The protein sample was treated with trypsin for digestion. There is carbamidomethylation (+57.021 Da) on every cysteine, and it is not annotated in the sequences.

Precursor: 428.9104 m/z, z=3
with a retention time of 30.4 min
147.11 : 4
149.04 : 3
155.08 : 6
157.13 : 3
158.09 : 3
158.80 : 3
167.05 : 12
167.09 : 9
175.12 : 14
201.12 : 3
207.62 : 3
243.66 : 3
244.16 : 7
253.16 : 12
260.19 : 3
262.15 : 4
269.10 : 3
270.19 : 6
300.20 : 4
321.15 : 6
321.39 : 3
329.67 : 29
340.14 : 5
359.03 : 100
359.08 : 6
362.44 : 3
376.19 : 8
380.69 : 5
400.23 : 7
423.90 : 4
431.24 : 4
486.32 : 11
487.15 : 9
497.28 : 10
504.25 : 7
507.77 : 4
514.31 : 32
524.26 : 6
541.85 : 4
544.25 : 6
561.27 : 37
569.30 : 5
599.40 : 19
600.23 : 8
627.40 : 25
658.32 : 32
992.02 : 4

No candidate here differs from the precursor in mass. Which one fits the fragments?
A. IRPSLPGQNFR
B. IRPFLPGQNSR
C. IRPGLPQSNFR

It's B: IRPFLPGQNSR.

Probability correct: 99%
Annotation: y1 (175.12), y2 (262.15), y3 (376.19), y4 (504.25), y5 (561.27), y6 (658.32), y6²⁺ (329.67), b2 (270.19), b4 (514.31), b5 (627.40), y1-NH3 (158.09), y5-NH3 (544.25), y6-NH3²⁺ (321.15), b2-NH3 (253.16), b4-NH3 (497.28), a4 (486.32), a5 (599.40), internal PG (155.08)